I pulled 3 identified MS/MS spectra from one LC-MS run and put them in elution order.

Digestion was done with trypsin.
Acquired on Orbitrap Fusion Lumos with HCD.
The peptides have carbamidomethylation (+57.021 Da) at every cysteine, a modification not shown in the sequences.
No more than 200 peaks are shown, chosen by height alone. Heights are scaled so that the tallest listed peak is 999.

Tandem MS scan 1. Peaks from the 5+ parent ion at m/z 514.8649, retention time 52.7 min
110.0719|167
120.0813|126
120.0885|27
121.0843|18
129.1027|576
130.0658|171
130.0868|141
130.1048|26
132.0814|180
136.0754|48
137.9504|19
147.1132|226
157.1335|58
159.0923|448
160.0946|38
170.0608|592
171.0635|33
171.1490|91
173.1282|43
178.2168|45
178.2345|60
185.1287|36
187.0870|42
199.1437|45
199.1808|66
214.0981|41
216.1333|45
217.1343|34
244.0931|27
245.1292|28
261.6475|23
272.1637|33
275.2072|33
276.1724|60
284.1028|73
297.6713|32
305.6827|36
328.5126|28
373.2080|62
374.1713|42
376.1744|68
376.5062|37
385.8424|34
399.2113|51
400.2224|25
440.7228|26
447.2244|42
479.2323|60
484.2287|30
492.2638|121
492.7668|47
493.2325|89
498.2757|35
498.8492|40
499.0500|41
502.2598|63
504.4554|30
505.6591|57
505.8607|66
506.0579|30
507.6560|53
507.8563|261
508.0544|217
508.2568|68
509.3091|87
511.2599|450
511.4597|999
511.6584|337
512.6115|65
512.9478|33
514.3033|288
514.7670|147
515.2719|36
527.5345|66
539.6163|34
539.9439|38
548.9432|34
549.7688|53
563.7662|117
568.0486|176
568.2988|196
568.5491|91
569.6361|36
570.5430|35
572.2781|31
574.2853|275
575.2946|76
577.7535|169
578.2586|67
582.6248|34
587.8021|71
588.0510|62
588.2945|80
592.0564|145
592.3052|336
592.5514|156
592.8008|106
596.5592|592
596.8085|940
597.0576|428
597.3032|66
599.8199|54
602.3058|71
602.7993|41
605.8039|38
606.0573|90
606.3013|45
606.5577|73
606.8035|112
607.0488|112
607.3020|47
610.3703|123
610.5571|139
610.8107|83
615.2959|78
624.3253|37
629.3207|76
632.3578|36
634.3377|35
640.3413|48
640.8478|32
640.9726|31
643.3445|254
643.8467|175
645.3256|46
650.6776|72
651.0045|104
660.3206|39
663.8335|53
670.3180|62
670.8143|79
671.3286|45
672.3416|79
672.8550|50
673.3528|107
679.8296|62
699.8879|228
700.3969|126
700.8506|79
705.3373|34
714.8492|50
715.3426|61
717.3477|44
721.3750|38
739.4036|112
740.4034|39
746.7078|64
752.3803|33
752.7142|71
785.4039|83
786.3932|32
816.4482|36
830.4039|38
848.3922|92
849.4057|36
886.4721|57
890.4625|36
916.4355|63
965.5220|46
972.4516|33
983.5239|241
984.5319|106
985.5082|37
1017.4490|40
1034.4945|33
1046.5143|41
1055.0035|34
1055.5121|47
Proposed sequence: WNYRPESTHLSSKPFETSFKK picked at isotope +1 [very strong, 99%]
Cleavages seen: 13 of 20
Peak annotations: 110.0719 = H immonium, 120.0813 = F immonium, 121.0843 = F immonium M+1, 129.1027 = y1-H2O, 130.0868 = y1-NH3, 130.1048 = y1-H2O M+1, 136.0754 = Y immonium, 147.1132 = y1, 159.0923 = W immonium, 160.0946 = W immonium M+1, 275.2072 = y2, 284.1028 = b2-NH3, 305.6827 = y5++, 328.5126 = y8+++, 374.1713 = int. PFE, 400.2224 = y10+++, 492.2638 = y8++, 492.7668 = y8++ M+1, 509.3091 = y4, 511.2599 = parent-NH3^5, 511.4597 = parent-NH3^5 M+1, 511.6584 = parent-NH3^5 M+2, 512.6115 = y13+++, 512.9478 = y13+++ M+1, 577.7535 = b9-NH3++, 578.2586 = b9-NH3++ M+1, 634.3377 = y11-H2O++, 643.3445 = y11++, 643.8467 = y11++ M+1, 650.6776 = y17+++, 699.8879 = y12++, 717.3477 = b5, 739.4036 = y6, 740.4034 = y6 M+1, 886.4721 = y7, 965.5220 = y8-H2O, 983.5239 = y8, 984.5319 = y8 M+1, 1017.4490 = b8-NH3

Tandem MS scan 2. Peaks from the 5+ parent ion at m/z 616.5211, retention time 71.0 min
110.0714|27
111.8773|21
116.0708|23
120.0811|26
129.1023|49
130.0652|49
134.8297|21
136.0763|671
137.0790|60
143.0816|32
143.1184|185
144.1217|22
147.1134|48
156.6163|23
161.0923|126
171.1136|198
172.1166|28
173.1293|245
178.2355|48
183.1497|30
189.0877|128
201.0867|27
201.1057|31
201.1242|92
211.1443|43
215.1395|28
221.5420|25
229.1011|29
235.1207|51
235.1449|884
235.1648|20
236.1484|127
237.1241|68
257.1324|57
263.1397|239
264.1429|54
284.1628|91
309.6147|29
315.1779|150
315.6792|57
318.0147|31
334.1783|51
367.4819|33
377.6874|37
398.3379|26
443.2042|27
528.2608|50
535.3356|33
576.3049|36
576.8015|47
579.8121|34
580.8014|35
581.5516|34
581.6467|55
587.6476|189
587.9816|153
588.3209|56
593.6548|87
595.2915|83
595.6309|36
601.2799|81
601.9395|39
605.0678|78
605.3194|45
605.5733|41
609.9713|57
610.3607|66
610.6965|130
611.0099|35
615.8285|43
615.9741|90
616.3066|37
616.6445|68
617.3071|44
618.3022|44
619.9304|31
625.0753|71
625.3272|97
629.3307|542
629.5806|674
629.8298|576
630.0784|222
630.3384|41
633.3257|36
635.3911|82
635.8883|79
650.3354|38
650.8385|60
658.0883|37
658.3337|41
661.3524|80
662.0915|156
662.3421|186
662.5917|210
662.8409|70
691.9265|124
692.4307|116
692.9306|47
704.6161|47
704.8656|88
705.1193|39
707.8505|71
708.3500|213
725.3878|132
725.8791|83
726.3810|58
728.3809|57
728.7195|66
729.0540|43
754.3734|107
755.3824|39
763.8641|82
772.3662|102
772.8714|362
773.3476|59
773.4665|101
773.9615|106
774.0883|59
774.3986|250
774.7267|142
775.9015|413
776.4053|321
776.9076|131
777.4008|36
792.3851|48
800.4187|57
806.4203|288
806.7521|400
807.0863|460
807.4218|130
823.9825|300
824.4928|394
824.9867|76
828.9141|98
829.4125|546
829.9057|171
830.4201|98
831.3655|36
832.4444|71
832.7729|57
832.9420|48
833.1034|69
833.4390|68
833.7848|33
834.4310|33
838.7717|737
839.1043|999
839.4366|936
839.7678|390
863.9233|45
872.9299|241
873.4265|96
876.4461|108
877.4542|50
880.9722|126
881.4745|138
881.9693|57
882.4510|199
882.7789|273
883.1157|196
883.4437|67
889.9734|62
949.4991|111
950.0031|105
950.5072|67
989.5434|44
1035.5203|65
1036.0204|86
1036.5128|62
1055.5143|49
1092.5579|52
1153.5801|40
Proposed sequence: YVAVMPPHIGDHPLTGAYTVTLDGRGPSR picked at isotope +1 [very strong, 99%]
Cleavages seen: 15 of 28
Peak annotations: 110.0714 = H immonium, 136.0763 = Y immonium, 137.0790 = Y immonium M+1, 235.1449 = a2, 236.1484 = a2 M+1, 263.1397 = b2, 264.1429 = b2 M+1, 315.1779 = y6++, 315.6792 = y6++ M+1, 334.1783 = b3, 579.8121 = y11++, 587.6476 = y17+++, 587.9816 = y17+++ M+1, 588.3209 = y17+++ M+2, 617.3071 = int. PPHIGD, 633.3257 = y18+++, 661.3524 = y12++, 707.8505 = b13++, 708.3500 = b13++ M+1, 725.3878 = y14++, 728.3809 = y21+++, 728.7195 = y21+++ M+1, 729.0540 = y21+++ M+2, 775.9015 = y15++, 776.4053 = y15++ M+1, 776.9076 = y15++ M+2, 806.4203 = y23+++, 806.7521 = y23+++ M+1, 807.0863 = y23+++ M+2, 807.4218 = y23+++ M+3, 832.4444 = y16++, 832.9420 = y16++ M+1, 833.4390 = y16++ M+2, 834.4310 = b16-H2O++, 838.7717 = y24+++, 839.1043 = y24+++ M+1, 839.4366 = y24+++ M+2, 839.7678 = y24+++ M+3, 880.9722 = y17++, 881.4745 = y17++ M+1, 881.9693 = y17++ M+2, 882.4510 = y25+++, 882.7789 = y25+++ M+1, 883.1157 = y25+++ M+2, 883.4437 = y25+++ M+3, 949.4991 = y18++, 950.0031 = y18++ M+1, 950.5072 = y18++ M+2, 1035.5203 = y20++, 1036.0204 = y20++ M+1, 1036.5128 = y20++ M+2

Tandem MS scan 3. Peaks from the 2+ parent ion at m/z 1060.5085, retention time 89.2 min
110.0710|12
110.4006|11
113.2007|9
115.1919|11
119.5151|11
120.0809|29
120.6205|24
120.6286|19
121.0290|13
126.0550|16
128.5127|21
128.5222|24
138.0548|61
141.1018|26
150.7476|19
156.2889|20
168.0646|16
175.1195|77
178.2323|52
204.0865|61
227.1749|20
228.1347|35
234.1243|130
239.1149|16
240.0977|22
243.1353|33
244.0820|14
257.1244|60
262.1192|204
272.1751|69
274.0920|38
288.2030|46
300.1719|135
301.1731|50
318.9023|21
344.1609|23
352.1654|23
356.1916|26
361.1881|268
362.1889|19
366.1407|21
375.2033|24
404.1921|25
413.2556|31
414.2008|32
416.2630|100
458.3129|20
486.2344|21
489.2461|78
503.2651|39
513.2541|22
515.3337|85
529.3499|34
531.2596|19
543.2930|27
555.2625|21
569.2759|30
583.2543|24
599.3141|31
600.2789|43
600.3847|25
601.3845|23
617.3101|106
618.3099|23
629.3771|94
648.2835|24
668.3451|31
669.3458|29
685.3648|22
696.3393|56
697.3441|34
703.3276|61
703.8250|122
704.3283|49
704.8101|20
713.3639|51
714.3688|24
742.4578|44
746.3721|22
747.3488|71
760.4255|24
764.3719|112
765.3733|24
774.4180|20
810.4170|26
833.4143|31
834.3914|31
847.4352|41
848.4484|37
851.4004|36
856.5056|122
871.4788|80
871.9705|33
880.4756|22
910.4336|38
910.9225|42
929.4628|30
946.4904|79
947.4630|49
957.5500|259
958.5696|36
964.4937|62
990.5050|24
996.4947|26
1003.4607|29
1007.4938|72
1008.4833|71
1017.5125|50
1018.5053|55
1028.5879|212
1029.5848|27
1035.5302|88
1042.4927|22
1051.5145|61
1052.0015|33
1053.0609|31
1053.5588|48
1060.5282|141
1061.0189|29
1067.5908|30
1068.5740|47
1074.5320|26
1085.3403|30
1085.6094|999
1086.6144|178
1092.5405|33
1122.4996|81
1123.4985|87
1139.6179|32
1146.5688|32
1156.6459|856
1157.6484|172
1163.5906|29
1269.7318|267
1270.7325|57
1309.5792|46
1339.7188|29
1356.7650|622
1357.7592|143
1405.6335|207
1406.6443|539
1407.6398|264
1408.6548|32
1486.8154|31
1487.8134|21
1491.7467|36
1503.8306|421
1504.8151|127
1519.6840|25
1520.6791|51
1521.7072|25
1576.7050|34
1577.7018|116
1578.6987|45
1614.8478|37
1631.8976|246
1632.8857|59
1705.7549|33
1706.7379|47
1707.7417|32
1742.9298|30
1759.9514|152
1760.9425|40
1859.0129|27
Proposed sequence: LWLEGNPWDCSCALGALR picked at isotope +2 [strong, 90%]
Cleavages seen: 15 of 17
Peak annotations: 175.1195 = y1, 272.1751 = a2, 288.2030 = y2, 300.1719 = b2, 301.1731 = b2 M+1, 413.2556 = b3, 416.2630 = y4, 529.3499 = y5, 599.3141 = b5, 600.3847 = y6, 601.3845 = y6 M+1, 685.3648 = a6, 696.3393 = b6-NH3, 697.3441 = b6-NH3 M+1, 703.3276 = y12++, 703.8250 = y12++ M+1, 704.3283 = y12++ M+2, 713.3639 = b6, 714.3688 = b6 M+1, 760.4255 = y7, 810.4170 = b7, 847.4352 = y8, 996.4947 = b8, 1007.4938 = y9, 1122.4996 = y10, 1123.4985 = y10 M+1, 1405.6335 = y12, 1406.6443 = y12 M+1, 1407.6398 = y12 M+2, 1408.6548 = y12 M+3, 1519.6840 = y13, 1520.6791 = y13 M+1, 1576.7050 = y14, 1577.7018 = y14 M+1, 1578.6987 = y14 M+2, 1705.7549 = y15